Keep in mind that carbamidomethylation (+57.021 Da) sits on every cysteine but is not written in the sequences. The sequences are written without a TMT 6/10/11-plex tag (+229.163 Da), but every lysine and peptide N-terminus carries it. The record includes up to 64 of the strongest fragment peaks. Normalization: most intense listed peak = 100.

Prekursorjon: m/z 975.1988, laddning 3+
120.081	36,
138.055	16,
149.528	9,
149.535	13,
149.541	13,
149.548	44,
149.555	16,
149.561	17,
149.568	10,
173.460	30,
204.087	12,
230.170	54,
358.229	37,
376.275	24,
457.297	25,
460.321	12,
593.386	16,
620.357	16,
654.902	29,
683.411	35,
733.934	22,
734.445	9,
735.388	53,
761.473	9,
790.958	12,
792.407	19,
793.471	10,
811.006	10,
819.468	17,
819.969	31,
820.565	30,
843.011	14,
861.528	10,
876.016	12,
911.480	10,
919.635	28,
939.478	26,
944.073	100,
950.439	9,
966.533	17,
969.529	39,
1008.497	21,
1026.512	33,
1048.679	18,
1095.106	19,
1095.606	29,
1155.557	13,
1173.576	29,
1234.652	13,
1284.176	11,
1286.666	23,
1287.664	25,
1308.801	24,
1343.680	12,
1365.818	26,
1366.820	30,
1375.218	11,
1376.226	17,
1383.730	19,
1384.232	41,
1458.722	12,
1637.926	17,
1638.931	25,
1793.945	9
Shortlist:
- QVYDGFSFIGNTGPYEVSKK: 99%
PTMs: only the fixed ones; Molecular formula: C127[13C]12H210N27[15N]3O38; Calculated mass: 2922.5736 Da; Mass error: +0.3 ppm; Bonds covered: 17 of 19; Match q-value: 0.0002; Residues whose order the peaks leave open: P14-Y15, S18-K19
What each peak is:
* 120.081 = imm F
* 230.170 = whole tag
* 358.229 = b1
* 376.275 = y1
* 457.297 = b2
* 460.321 = y4++
* 620.357 = b3
* 654.902 = y7++
* 683.411 = y8++
* 733.934 = y9++
* 735.388 = b4
* 790.958 = y10++
* 792.407 = b5
* 819.468 = y11++
* 819.969 = y11++ M+1
* 820.565 = y3
* 876.016 = y12++
* 911.480 = a6
* 919.635 = y4
* 939.478 = b6
* 969.529 = parent-NH3+++
* 1008.497 = b7-H2O
* 1026.512 = b7
* 1048.679 = y5
* 1095.106 = y16++
* 1095.606 = y16++ M+1
* 1155.557 = b8-H2O
* 1173.576 = b8
* 1286.666 = b9
* 1287.664 = b9 M+1
* 1308.801 = y7
* 1343.680 = b10
* 1365.818 = y8
* 1366.820 = y8 M+1
* 1637.926 = y11
* 1638.931 = y11 M+1

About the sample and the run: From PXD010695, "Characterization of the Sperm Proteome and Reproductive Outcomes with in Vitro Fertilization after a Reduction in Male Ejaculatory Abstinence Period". Source organism: Homo sapiens. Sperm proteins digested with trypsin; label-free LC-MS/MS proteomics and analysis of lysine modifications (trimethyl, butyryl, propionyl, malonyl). The sample: material: sperm from semen; clinical group: normal. Proteolysis: trypsin. The peptide ions were fragmented by HCD; the mass spectrometer was Orbitrap Fusion.